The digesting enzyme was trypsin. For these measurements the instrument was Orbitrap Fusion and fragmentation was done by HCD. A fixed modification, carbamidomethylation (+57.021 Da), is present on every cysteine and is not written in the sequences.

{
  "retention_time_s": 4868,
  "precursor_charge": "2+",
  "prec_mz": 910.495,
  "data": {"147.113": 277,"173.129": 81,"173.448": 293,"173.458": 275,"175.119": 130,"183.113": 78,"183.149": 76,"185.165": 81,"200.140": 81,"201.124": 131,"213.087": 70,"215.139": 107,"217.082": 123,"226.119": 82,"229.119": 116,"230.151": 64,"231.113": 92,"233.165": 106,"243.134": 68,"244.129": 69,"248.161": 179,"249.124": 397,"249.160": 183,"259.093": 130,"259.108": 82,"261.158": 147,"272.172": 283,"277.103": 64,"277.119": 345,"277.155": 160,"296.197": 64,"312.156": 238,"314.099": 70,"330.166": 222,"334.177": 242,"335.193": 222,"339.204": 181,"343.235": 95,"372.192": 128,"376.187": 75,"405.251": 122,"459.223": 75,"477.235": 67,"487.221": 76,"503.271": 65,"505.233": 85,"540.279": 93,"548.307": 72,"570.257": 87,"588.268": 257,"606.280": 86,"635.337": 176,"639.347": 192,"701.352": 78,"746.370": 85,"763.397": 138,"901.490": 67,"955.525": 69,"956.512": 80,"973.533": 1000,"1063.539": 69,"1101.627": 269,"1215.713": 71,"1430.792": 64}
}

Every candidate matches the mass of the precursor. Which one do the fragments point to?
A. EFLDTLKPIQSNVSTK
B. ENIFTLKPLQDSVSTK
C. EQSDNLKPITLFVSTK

Answer: A
How many b and y ions does each candidate match? 12 for A, 4 for B and 3 for C.

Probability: 0.99
Interpreted peaks: 147.11 y(1) +K | 248.16 y(2) +T | 335.19 y(3) +S | 548.31 y(5) +NV | 635.34 y(6) +S | 763.40 y(7) +Q | 973.53 y(9) +PI | 1101.63 y(10) +K | 1430.79 y(13) +DTL | 277.12 b(2) +EF | 505.23 b(4) +LD | 606.28 b(5) +T | 230.15 y(2)-H2O | 746.37 y(7)-NH3 | 955.53 y(9)-H2O | 956.51 y(9)-NH3 | 259.11 b(2)-H2O | 372.19 b(3)-H2O | 487.22 b(4)-H2O | 588.27 b(5)-H2O | 701.35 b(6)-H2O | 249.12 a(2) | 477.24 a(4) | 901.49 prec-H2O^2+ | 201.12 LD-CO internal | 215.14 TL internal | 217.08 DT internal | 229.12 LD internal | 312.16 LDT-H2O internal | 330.17 LDT internal | 339.20 PIQ internal | 343.24 TLK internal | 376.19 FLD internal | 540.28 PIQSN internal | 639.35 PIQSNV internal